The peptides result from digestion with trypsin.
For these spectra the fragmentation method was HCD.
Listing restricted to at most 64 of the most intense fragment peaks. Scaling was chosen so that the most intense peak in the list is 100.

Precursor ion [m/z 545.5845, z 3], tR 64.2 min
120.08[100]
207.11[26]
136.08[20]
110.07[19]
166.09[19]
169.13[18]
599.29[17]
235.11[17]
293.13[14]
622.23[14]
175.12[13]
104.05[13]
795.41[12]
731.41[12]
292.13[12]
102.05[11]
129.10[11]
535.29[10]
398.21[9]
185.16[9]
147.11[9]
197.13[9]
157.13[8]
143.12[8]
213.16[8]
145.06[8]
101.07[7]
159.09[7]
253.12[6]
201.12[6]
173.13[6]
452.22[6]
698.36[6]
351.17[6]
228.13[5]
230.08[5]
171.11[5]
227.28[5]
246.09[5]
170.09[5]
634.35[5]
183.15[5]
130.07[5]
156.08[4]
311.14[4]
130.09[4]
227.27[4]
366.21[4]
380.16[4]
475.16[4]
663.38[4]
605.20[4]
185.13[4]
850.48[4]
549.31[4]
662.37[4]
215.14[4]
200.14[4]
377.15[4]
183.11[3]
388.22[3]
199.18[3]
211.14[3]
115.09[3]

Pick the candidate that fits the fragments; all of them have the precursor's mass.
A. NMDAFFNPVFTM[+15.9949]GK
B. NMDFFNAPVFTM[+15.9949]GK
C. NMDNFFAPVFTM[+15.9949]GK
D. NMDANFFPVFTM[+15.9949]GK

Option C.

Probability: 99%
Marked peaks: 147.11 y1; 351.17 y3; 452.22 y4; 599.29 y5; 698.36 y6; 795.41 y7; 398.21 y7²⁺; 246.09 b2; 475.16 b4; 622.23 b5; 129.10 y1-H2O; 130.09 y1-NH3; 388.22 y4-CH4SO; 535.29 y5-CH4SO; 634.35 y6-CH4SO; 731.41 y7-CH4SO; 366.21 y7-CH4SO²⁺; 605.20 b5-NH3; 377.15 internal-DNF; 104.05 M immonium; 120.08 F immonium